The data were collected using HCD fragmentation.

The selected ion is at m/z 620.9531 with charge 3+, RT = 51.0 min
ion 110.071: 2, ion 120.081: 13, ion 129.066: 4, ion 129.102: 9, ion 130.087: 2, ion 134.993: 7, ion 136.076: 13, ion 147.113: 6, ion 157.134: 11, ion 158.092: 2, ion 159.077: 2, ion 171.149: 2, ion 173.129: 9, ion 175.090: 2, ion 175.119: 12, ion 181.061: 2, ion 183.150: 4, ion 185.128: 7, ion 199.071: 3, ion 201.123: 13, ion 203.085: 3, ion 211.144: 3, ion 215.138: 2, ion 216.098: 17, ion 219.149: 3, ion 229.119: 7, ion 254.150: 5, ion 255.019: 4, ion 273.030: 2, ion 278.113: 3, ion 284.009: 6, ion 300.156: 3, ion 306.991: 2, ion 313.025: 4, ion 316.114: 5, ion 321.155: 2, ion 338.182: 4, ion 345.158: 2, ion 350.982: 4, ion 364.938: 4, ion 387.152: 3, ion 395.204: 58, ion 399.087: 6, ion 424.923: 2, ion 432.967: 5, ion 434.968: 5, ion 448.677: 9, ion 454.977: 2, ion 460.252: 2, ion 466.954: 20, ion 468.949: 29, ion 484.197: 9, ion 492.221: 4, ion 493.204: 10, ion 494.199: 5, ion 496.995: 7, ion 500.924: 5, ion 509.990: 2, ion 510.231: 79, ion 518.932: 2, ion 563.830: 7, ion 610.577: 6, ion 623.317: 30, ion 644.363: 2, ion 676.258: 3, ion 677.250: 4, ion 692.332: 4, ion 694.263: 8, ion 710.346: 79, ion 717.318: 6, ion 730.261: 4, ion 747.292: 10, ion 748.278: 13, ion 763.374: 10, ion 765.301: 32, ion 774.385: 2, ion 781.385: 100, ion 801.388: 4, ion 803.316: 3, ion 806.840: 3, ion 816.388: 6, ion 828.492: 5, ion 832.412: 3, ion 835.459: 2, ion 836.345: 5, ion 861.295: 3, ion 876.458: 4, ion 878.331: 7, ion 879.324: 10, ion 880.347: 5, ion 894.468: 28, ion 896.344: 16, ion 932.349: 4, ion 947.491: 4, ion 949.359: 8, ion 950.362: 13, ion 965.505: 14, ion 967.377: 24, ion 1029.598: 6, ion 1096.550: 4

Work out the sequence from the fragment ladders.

For the precursor at m/z 620.9531 in charge state 3+, the neutral mass is 1859.837 Da.

Here is the y series, read from the C-terminus and starting from water plus a proton (19.018):
y1 175.119: +156.101 = R
y2 338.182: +163.063 = Y
y3 395.204: +57.022 = G
y4 510.231: +115.027 = a mass that would fit D
y5 623.317: +113.086 = L/I
y6 710.346: +87.029 = S
y7 781.385: +71.039 = A
y8 894.468: +113.083 = L/I
y9 965.505: +71.037 = A
y10 1096.550: +131.045 = M
The whole peptide (MH+) lies 764.29 above the last y ion, matching an open gap

b ladder, read from the N-terminal end, beginning with a proton (1.007):
b2 216.098: +215.091 = tentatively N + T, or Q + S, order unknown
b ion 694.263: +478.165 = an open gap
b ion 765.301: +71.038 = A
b ion 896.344: +131.043 = M
b ion 967.377: +71.033 = A

What the steps support is <gap 215.091><gap 478.165>AMALASL<gap 115.027>GYR; they leave the rest open. Mass does not tell L from I, so L stands for either.

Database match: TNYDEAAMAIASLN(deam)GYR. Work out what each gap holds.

TN accounts for the 215.091 gap (calc. 215.091).
YDEA accounts for the 478.165 gap (calc. 478.170).
N(deam) accounts for the 115.027 gap (calc. 115.027).
Whole peptide: calculated 1859.836 Da, measured 1859.837.

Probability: 0.99
Fragment assignments:
136.076  Imm-Y
157.134  AI-CO internal
158.092  y_1-NH3
159.077  AS internal
173.129  SL-CO internal
175.090  AM-CO internal
175.119  y_1
185.128  AI internal
199.071  b_2-NH3
201.123  SL internal
203.085  AM internal
216.098  b_2
229.119  LN(deam) internal
278.113  NY internal
316.114  DEA internal
321.155  y_2-NH3
338.182  y_2
345.158  AAMA internal
387.152  DEAA internal
395.204  y_3
492.221  y_4-H2O
493.204  y_4-NH3
510.231  y_4
623.317  y_5
676.258  b_6-H2O
692.332  y_6-H2O
694.263  b_6
710.346  y_6
747.292  b_7-H2O
748.278  b_7-NH3
763.374  y_7-H2O
765.301  b_7
781.385  y_7
876.458  y_8-H2O
878.331  b_8-H2O
879.324  b_8-NH3
894.468  y_8
896.344  b_8
947.491  y_9-H2O
950.362  b_9-NH3
965.505  y_9
967.377  b_9
1096.550  y_10